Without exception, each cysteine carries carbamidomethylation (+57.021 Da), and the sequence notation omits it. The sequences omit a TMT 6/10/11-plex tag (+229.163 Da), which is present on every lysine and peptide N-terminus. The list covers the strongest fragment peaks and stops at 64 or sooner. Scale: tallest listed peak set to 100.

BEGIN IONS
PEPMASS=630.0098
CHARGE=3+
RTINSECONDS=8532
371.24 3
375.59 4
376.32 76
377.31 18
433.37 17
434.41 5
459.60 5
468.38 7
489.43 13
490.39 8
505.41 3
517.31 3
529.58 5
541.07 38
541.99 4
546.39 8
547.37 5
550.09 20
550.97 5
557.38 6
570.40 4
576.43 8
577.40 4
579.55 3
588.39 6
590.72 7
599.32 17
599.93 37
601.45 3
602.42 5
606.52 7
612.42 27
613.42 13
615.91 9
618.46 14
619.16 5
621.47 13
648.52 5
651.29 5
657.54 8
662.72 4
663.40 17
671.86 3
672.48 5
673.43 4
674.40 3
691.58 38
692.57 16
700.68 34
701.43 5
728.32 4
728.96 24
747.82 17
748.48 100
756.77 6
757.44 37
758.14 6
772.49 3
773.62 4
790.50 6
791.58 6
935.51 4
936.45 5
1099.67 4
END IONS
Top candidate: M(ox)SELQTYVDSLK [firm]
Bonds covered: 6 of 11; Source protein: Centromere protein F (CENPF, P49454); Position in protein: 1432-1443; Protein's organism: Homo sapiens; Measured neutral mass: 1887.008 Da
Identified fragments:
376.32,y1
489.43,y2
576.43,y3
691.58,y4
790.50,y5
935.51,b6
550.09,b7(2+)
599.32,b8(2+)
700.68,b10(2+)
772.49,y5-18
541.07,b7-18(2+)
577.40,y3 isotope
692.57,y4 isotope

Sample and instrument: Origin (species): Homo sapiens. Urea lysis, reduction/alkylation, methanol/chloroform precipitation, LysC/trypsin digestion, TMT 11-plex labelling, high-pH reversed-phase fractionation into 24 pooled fractions; nanoLC 190 min gradient on Orbitrap Fusion Lumos. Sample conditions: run type: fraction series; strain: Jurkat; material: cells; health: T-cell acute lymphoblastic leukemia cell line; time: 4 hours; tmt channels: vehicle (DMSO) x3, ALV1 1 µM, ALV2 1 µM; fraction: 11. For digestion, trypsin was used. The spectra come from Orbitrap Fusion Lumos, and fragmentation was by CID. Expect fragment mass errors of up to 0.5 m/z.